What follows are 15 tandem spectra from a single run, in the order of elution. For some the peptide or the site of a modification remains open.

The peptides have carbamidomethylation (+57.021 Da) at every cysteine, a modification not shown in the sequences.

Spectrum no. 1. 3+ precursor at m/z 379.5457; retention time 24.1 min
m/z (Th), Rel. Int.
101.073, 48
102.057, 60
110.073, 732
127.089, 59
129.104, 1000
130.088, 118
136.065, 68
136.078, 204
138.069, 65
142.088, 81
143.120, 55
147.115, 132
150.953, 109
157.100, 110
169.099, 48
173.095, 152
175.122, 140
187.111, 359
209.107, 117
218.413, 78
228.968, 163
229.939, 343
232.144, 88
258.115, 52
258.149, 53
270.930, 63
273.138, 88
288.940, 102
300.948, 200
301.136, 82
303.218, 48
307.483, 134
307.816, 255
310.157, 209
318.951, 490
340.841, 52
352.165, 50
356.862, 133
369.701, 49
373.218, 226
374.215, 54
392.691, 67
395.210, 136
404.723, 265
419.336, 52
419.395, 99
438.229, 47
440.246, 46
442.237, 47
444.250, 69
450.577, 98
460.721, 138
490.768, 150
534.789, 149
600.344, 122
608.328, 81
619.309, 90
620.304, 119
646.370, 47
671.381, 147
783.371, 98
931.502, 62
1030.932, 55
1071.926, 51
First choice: GVTAHAGVAPEK
Confidence: confident
Alternative assignments: n/a
Annotated peaks:
y1	147.115
y3	373.218
y3²⁺	187.111
y4	444.250
y6	600.344
y7	671.381
y8²⁺	404.723
y9²⁺	440.246
y10²⁺	490.768
b2	157.100
b3	258.149
y1-NH3	130.088
a2	129.104
internal-TAH	310.157
imm E	102.057
imm H	110.073

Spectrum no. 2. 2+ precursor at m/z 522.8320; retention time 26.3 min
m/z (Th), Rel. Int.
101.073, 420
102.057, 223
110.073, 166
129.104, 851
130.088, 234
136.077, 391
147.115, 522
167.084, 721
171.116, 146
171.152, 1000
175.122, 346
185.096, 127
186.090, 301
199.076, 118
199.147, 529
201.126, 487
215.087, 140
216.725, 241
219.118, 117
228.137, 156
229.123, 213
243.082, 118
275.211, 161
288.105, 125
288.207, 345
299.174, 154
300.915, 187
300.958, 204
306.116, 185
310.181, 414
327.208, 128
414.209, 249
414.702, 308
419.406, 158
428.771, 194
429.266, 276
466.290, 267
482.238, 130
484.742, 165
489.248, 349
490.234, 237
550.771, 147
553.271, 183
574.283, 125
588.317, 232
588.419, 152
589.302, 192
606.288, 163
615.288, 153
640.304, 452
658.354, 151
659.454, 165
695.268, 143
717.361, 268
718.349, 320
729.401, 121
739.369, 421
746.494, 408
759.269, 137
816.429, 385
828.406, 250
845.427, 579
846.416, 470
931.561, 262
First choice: LGQSATVIKK
Confidence: probable
Alternative assignments: n/a
Annotated peaks:
y1	147.115
y2	275.211
y5	588.419
y6	659.454
y7	746.494
y9	931.561
y9²⁺	466.290
b2	171.116
b3	299.174
y1-H2O	129.104
y1-NH3	130.088
y8-H2O²⁺	428.771
y8-NH3²⁺	429.266
imm Q	101.073
Probable second peptide in the scan: VVQEVGQER (2+), giving y1 175.122, b2 199.147, b3 327.208, y4 489.248, y5 588.317, y6 717.361, y7 845.427

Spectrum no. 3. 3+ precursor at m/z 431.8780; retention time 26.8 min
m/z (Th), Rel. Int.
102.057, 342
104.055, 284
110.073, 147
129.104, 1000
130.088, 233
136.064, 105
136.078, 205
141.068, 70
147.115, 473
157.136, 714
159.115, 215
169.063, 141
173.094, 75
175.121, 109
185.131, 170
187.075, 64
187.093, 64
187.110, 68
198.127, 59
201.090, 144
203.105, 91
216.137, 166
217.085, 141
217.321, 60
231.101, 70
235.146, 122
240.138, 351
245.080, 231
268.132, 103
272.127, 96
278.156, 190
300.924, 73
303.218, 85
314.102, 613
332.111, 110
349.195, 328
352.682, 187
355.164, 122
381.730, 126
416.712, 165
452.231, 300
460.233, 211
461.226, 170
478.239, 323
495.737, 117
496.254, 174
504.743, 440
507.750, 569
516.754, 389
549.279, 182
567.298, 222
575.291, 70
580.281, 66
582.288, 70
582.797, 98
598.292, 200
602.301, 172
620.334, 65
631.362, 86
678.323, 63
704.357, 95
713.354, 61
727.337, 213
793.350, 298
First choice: no peptide assigned

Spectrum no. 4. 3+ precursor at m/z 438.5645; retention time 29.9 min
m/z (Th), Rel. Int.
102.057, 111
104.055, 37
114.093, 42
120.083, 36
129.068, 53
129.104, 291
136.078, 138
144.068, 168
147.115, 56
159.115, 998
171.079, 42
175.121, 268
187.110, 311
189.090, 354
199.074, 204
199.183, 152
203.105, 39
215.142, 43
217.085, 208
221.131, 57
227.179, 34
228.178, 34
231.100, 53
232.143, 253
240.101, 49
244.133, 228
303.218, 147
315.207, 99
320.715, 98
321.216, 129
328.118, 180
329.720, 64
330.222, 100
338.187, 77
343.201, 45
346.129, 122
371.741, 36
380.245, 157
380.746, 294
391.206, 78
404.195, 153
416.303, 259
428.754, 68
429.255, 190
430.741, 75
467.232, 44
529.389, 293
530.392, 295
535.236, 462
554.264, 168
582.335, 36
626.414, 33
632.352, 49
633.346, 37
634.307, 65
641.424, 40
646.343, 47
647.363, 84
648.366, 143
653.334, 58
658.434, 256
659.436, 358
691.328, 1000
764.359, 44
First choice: no confident match

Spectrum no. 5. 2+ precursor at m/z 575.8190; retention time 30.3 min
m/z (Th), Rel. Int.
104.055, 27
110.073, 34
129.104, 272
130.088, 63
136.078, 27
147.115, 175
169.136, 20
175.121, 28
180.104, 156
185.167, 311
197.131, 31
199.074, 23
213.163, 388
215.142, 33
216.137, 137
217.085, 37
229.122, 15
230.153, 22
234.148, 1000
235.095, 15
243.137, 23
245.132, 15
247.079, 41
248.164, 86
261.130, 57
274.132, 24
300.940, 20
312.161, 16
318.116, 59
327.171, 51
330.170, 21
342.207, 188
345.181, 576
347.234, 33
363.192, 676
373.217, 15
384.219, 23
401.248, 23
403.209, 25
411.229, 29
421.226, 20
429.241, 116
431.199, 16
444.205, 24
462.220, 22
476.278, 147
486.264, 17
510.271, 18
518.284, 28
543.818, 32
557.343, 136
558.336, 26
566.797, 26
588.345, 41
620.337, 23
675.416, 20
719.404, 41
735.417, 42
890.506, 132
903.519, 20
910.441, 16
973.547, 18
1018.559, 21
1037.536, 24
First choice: IM(+15.99)SQNTLVTK
Confidence: probable
Alternative assignments: n/a
Annotated peaks:
y1	147.115
y2	248.164
y3	347.234
y6	675.416
y8	890.506
y9	1037.536
b2	261.130
y1-H2O	129.104
y1-NH3	130.088
y2-H2O	230.153
y9-CH4SO	973.547
y9-H2O²⁺	510.271
b2-CH4SO	197.131
precursor-CH4SO²⁺	543.818
imm M	104.055

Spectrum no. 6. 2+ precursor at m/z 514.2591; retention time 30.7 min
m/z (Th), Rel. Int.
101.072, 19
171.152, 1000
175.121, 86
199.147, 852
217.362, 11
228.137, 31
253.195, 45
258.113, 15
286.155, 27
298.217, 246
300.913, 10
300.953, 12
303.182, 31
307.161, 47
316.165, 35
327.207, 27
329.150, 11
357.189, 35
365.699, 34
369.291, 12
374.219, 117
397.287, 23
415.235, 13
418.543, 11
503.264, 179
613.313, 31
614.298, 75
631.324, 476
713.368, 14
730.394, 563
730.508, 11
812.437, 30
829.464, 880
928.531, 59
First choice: no peptide assigned

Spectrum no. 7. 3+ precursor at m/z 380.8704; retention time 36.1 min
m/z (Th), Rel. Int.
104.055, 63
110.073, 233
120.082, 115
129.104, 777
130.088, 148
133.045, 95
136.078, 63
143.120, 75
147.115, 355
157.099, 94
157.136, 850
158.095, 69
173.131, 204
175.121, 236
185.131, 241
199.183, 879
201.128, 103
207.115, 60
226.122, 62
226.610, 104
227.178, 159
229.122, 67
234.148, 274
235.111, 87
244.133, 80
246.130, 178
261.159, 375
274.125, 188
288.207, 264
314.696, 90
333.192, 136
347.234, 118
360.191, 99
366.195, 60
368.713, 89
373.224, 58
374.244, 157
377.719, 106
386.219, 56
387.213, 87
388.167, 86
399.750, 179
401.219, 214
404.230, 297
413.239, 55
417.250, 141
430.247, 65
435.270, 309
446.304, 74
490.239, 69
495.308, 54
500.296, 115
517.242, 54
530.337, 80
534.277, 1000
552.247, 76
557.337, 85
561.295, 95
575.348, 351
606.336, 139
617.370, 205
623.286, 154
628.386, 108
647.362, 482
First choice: unassigned

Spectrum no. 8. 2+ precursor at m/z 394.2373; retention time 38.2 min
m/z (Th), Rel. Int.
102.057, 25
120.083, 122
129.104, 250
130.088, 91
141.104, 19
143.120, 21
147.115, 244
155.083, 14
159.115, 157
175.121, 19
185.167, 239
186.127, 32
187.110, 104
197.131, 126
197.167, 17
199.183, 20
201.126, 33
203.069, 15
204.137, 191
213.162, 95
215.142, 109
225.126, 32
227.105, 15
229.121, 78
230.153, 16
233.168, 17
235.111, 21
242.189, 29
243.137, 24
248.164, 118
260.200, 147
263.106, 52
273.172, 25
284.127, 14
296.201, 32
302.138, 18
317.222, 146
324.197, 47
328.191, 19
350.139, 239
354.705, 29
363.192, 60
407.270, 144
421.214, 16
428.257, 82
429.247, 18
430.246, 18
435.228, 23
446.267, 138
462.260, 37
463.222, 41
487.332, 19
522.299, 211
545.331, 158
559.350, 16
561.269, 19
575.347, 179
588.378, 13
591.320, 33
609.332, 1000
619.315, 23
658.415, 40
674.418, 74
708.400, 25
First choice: ELVEIGK
Confidence: probable
Alternative assignments: n/a
Annotated peaks:
y1	147.115
y2	204.137
y3	317.222
y4	446.267
y5	545.331
y5²⁺	273.172
y6	658.415
b2	243.137
y1-H2O	129.104
y1-NH3	130.088
y2-H2O	186.127
y2-NH3	187.110
y4-H2O	428.257
b2-H2O	225.126
b3-H2O	324.197
a1	102.057
a2	215.142

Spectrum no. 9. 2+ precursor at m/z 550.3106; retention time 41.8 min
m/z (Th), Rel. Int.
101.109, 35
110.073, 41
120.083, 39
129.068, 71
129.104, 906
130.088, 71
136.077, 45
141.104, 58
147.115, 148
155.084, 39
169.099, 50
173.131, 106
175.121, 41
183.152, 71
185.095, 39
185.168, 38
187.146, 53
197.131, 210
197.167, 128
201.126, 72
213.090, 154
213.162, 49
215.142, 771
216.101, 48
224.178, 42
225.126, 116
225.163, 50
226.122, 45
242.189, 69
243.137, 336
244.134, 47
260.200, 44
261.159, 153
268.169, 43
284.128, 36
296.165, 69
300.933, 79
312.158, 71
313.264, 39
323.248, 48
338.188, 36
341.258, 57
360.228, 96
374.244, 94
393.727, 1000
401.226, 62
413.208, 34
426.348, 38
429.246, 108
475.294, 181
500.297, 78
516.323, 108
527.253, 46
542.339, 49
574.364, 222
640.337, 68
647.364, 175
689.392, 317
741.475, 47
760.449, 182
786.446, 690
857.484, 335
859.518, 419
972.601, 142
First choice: EIAPDVTNLK
Confidence: confident
Alternative assignments: n/a
Annotated peaks:
y1	147.115
y2	260.200
y3	374.244
y4	475.294
y5	574.364
y6	689.392
y7	786.446
y7²⁺	393.727
y8	857.484
y8²⁺	429.246
b2	243.137
y1-H2O	129.104
y1-NH3	130.088
b2-H2O	225.126
b3-H2O	296.165
a2	215.142
internal-AP-CO	141.104
internal-AP	169.099
internal-VT-CO	173.131
internal-PD-CO	185.095
internal-VT	201.126
internal-PD	213.090
internal-TN	216.101
internal-APD	284.128
internal-PDV	312.158
internal-PDVT	413.208
internal-PDVTN	527.253
internal-PDVTNL	640.337
imm K	101.109
Probable second peptide in the scan: KIVIMGVVNK (2+), giving b2 242.189, y2 261.159, b3 341.258, y3 360.228, y5 516.323, y6 647.364, b7 741.475, y7 760.449, y8 859.518, y9 972.601

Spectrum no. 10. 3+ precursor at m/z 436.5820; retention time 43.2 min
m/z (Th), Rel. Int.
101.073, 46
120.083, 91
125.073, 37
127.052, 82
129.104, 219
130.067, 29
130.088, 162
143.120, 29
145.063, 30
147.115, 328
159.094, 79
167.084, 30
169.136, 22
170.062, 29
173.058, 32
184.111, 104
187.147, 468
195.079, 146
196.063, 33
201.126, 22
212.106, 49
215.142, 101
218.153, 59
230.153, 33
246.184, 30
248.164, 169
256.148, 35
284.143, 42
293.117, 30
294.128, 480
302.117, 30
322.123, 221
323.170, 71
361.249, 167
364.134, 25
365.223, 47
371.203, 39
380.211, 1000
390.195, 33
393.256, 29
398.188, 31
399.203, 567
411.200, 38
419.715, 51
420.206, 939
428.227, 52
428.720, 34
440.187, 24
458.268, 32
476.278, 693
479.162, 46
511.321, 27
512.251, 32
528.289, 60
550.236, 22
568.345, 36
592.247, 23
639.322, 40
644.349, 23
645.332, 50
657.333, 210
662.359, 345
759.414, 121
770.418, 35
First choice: GDNYRPVIFVK
Confidence: probable
Alternative assignments: n/a
Annotated peaks:
y1	147.115
y2	246.184
y3	393.256
y8²⁺	511.321
y9²⁺	568.345
b2	173.058
y1-H2O	129.104
y1-NH3	130.088
a2	145.063
imm F	120.083
Probable second peptide in the scan: TLEYFAK (2+), giving b2 215.142, y2 218.153, y3 365.223, y4 528.289, y5 657.333, y6 770.418

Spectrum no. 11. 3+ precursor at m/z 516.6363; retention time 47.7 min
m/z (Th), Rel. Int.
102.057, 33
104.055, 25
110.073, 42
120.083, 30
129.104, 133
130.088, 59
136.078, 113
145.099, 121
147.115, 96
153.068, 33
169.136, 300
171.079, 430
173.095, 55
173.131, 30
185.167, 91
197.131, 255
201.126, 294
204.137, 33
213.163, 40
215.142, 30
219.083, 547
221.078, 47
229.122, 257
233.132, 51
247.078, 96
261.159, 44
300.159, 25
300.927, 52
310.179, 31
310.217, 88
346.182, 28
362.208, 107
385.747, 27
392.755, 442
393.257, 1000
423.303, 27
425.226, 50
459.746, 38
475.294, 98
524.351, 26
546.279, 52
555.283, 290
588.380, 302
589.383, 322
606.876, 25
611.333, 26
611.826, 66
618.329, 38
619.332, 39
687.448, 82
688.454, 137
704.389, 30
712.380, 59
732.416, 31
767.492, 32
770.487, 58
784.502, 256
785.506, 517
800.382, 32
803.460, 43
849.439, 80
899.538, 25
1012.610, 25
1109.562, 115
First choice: TAYTVIEPIKIDGK
Confidence: probable
Alternative assignments: n/a
Annotated peaks:
y1	147.115
y2	204.137
y7	770.487
y7²⁺	385.747
y8	899.538
y9	1012.610
y11²⁺	606.876
b2	173.095
y1-H2O	129.104
y1-NH3	130.088
a2	145.099
imm E	102.057
imm Y	136.078

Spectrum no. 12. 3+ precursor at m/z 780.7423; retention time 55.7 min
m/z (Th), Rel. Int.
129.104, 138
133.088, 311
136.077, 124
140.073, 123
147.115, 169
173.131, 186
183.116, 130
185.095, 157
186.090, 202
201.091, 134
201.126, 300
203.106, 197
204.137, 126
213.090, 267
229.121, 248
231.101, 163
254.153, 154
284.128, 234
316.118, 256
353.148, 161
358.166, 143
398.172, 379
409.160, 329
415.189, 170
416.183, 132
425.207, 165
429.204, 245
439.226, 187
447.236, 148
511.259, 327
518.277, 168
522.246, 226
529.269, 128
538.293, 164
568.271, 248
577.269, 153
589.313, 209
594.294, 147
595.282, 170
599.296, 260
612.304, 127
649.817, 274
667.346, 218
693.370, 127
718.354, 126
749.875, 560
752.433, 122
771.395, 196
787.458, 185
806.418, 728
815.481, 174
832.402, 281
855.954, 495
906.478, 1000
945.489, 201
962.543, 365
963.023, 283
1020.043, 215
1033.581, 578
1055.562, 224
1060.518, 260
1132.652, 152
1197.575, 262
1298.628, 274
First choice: ETANLTVISITHDINEAASANR
Confidence: confident
Alternative assignments: n/a
Annotated peaks:
y4	447.236
y5	518.277
y6	589.313
y7	718.354
y8	832.402
y9	945.489
y10	1060.518
y11	1197.575
y11²⁺	599.296
y12	1298.628
y12²⁺	649.817
y14²⁺	749.875
y15²⁺	806.418
y16²⁺	855.954
y17²⁺	906.478
y18²⁺	963.023
y19²⁺	1020.043
y20²⁺	1055.562
b2	231.101
b4	416.183
b5	529.269
y10-NH3²⁺	522.246
b2-H2O	213.090
b3-H2O	284.128
b4-H2O	398.172
b5-H2O	511.259
b6-H2O	612.304
a2	203.106
internal-TV-CO	173.131
internal-TV-H2O	183.116
internal-AN	186.090
internal-EA	201.091
internal-TV	201.126
Probable second peptide in the scan: IDEAVAFIQEAGVAK (2+), giving y1 147.115, b2 229.121, b3 358.166, b4 429.204, y9 962.543, y10 1033.581, y11 1132.652

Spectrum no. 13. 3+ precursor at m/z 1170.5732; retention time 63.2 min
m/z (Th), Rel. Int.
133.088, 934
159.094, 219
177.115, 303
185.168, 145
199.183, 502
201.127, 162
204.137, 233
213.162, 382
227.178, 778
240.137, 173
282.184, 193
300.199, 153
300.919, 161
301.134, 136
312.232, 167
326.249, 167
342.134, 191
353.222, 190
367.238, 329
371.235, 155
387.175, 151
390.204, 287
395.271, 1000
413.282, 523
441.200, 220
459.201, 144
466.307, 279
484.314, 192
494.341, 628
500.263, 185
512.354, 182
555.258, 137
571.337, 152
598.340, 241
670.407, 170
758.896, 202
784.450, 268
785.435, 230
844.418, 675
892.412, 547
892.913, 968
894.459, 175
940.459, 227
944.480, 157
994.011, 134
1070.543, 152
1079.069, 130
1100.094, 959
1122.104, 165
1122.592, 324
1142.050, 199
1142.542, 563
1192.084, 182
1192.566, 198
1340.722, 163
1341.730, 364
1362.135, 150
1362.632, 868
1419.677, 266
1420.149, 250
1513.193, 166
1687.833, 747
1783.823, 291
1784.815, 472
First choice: unassigned

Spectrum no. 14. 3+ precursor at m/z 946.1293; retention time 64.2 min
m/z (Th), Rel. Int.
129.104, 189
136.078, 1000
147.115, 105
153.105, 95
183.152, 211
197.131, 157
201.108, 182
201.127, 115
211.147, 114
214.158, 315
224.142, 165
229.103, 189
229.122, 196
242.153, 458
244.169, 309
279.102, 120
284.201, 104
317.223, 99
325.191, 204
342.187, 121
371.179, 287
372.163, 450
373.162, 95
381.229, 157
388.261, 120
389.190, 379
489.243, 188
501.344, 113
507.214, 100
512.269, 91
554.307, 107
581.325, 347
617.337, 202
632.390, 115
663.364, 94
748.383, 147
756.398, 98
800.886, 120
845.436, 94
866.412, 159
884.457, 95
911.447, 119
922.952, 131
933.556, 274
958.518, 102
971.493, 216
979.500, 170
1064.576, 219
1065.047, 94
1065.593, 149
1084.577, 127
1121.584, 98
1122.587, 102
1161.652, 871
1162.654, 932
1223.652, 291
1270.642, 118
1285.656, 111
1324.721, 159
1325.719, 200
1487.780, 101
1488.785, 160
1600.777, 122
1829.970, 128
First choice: LDYDTTGLLLMTNDGELSQMLMHPK
Confidence: probable
Alternative assignments: n/a
Annotated peaks:
y1	147.115
y2	244.169
y3	381.229
y4	512.269
y6	756.398
y7	884.457
y8	971.493
y9	1084.577
y11	1270.642
y14	1600.777
y14²⁺	800.886
y15²⁺	866.412
y16²⁺	922.952
y17²⁺	979.500
b2	229.122
b4	507.214
y1-H2O	129.104
a2	201.127
internal-GLL	284.201
imm Y	136.078

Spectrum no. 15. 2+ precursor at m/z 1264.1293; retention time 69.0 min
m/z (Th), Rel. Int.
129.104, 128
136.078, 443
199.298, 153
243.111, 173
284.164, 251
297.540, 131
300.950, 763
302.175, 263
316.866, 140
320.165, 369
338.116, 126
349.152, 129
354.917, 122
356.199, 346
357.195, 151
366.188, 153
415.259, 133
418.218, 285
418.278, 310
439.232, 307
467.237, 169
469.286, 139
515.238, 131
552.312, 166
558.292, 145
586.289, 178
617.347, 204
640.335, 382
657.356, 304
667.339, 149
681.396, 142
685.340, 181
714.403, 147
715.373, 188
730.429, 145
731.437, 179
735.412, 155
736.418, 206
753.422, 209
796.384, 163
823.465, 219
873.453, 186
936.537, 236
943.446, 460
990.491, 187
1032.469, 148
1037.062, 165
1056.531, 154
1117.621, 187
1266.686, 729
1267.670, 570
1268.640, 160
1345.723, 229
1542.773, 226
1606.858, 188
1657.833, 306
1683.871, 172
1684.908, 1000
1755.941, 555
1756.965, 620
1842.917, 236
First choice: no confident match

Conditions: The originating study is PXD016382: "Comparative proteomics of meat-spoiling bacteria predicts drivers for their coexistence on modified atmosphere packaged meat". Experimental condition: material: bacterial cells; medium: meat simulation medium; time: exponential growth phase. Digested with trypsin. Mass spectrometer: Q Exactive HF-X. Fragmentation method: HCD.